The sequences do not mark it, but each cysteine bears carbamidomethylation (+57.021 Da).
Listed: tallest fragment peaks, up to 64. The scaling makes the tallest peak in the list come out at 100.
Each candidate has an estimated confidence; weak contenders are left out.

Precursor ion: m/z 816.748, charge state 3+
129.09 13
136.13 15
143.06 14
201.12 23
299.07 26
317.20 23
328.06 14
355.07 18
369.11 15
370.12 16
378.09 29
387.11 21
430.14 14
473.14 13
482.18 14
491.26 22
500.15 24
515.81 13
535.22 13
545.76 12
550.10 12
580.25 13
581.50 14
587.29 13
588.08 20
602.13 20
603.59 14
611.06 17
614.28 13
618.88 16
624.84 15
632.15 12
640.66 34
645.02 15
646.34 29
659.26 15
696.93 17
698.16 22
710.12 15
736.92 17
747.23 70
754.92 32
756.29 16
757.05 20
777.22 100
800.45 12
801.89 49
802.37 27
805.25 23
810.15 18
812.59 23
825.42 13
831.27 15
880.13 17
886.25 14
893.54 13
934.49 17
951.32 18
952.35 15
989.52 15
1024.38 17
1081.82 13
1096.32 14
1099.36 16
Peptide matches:
1) GLQALGAEVHIEHGM(ox)VNANISGSK - 0.90
Calculated mass: 2447.2227 Da; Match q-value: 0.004; Protein: UDP-N-acetylglucosamine 1-carboxyvinyltransferase (murA, Q10ZM1); Residues: 159-182; Species: Trichodesmium erythraeum
Fragment annotation: {"y1-H2O+": 129.09, "a2+": 143.06, "b3+": 299.07, "b4+": 370.12, "y4+": 378.09, "y5+": 491.26, "y6-H2O+": 587.29, "y7-NH3+": 659.26, "y14++": 736.92, "y15++": 805.25}

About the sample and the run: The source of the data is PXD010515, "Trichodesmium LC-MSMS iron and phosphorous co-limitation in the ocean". Sample from Trichodesmium erythraeum IMS101. Experimental condition: strain: IMS101. Peptides were generated by digestion with trypsin. MS used: Orbitrap Fusion. Low-resolution MS/MS; allow 0.5 m/z on fragment masses.